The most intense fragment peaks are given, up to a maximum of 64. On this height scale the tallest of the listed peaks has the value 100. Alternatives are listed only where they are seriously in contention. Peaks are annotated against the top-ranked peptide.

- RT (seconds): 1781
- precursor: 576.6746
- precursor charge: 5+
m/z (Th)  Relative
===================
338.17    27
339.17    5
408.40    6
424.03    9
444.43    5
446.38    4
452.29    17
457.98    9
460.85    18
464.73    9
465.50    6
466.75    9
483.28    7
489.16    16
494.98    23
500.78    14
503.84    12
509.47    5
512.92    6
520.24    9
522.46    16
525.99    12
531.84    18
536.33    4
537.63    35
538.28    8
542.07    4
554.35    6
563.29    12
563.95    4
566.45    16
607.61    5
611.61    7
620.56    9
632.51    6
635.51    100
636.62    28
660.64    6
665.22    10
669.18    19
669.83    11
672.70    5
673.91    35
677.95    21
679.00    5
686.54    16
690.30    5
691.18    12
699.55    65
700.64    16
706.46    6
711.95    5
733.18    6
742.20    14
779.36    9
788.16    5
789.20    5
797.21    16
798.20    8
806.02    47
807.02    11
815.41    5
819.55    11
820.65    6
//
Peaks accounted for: 338.17 y2 +YR | 815.41 y6 | 522.46 y8^2+ +DL | 635.51 y10^2+ +IL | 699.55 y11^2+ +Q | 673.91 y16^3+ | 538.28 b5 | 677.95 b12^2+ | 806.02 b14^2+ +QQ | 520.24 b5-18 | 563.29 b10^2+ or y4-18
Ranked matches:
#1 GMM[Oxidation]TTVHSYTNDQQILDLPHKDYR (tentative, 55%)
#2 GM[Oxidation]MTTVHSYTNDQQILDLPHKDYR (tentative, 45%)
The fragments leave the site open.
From protein: Glyceraldehyde-3-phosphate dehydrogenase 1 (gapA, P09124)
Protein's organism: Bacillus subtilis

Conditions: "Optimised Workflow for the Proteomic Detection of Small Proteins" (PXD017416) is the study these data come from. The sample analysed here came from Bacillus subtilis subsp. subtilis str. 168. Proteins were digested with trypsin. MS/MS fragmentation: CID. Fragments were measured at unit resolution, so match them within 0.5 m/z.